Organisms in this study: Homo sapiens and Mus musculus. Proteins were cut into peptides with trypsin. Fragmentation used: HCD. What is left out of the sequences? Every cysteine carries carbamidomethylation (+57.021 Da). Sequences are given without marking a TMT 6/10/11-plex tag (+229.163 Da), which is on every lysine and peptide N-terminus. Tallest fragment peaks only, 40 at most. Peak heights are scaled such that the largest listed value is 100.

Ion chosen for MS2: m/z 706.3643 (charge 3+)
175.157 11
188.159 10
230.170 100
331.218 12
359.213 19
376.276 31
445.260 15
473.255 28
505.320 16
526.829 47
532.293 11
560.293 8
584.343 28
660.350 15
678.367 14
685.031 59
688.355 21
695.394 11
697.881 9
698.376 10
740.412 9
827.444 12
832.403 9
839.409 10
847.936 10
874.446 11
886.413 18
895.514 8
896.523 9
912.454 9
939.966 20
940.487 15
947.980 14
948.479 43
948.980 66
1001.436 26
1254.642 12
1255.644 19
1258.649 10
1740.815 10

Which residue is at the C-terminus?
Lysine (K)

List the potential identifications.
ENSQM[Oxidation]DDKW[Trp->Kynurenin]EK
Probability: 0.90

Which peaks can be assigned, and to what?
* 376.276 = y1
* 505.320 = y2
* 695.394 = y3
* 526.829 = y4++
* 584.343 = y5++
* 359.213 = b1
* 473.255 = b2
* 560.293 = b3
* 688.355 = b4
* 678.367 = y3-NH3
* 886.413 = b6-CH4SO
* 1001.436 = b7-CH4SO
* 331.218 = a1
* 445.260 = a2
* 532.293 = a3
* 660.350 = a4
* 685.031 = precursor-CH4SO+++
* 230.170 = whole tag

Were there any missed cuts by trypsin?
1: after K8.

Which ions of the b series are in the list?
b1, b2, b3 and b4.

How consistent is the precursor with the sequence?
Error -0.2 ppm vs. calculated m/z 706.3644.